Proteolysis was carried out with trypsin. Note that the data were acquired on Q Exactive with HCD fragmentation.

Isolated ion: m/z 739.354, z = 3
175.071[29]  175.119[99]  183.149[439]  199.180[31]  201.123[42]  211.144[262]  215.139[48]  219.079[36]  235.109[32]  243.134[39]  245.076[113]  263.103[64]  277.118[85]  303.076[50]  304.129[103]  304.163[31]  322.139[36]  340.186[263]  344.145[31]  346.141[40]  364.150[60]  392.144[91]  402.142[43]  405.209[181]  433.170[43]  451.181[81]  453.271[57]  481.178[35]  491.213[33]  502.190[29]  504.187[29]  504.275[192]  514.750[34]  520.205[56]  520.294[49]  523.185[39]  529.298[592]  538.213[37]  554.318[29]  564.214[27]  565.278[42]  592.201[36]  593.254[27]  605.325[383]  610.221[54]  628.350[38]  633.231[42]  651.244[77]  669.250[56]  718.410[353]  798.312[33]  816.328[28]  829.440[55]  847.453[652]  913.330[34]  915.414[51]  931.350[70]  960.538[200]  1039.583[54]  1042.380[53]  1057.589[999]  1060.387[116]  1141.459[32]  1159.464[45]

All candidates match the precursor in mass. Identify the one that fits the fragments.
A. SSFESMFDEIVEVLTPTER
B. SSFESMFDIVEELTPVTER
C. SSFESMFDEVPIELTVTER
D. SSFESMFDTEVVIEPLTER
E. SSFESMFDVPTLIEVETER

Option C: SSFESMFDEVPIELTVTER. Series b and y, matched ions: 11 for A, 11 for B, 19 for C, 10 for D and 10 for E.

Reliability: confident, 99%
Ion assignments: 175.07 (b_2), 175.12 (y_1), 183.15 (internal PI-CO), 201.12 (internal TV), 211.14 (internal PI), 215.14 (internal LT), 219.08 (internal SM), 235.11 (internal SF), 243.13 (internal IE), 245.08 (internal DE), 263.10 (internal FD), 277.12 (internal FE), 304.13 (b_3-H2O), 304.16 (y_2), 322.14 (b_3), 340.19 (internal PIE), 344.15 (internal DEV), 346.14 (internal SFE-H2O), 364.15 (internal SFE), 392.14 (internal FDE), 405.21 (y_3), 433.17 (b_4-H2O), 451.18 (b_4), 453.27 (internal PIEL), 481.18 (internal SMFD), 491.21 (internal FDEV), 504.28 (y_4), 520.21 (b_5-H2O), 520.29 (y_9-H2O^2), 523.19 (internal MFDE), 529.30 (y_9^2), 538.21 (b_5), 554.32 (internal PIELT), 605.33 (y_5), 651.24 (b_6-H2O), 669.25 (b_6), 718.41 (y_6), 798.31 (b_7-H2O), 816.33 (b_7), 829.44 (y_7-H2O), 847.45 (y_7), 913.33 (b_8-H2O), 931.35 (b_8), 960.54 (y_8), 1039.58 (y_9-H2O), 1042.38 (b_9-H2O), 1057.59 (y_9), 1060.39 (b_9), 1141.46 (b_10-H2O), 1159.46 (b_10)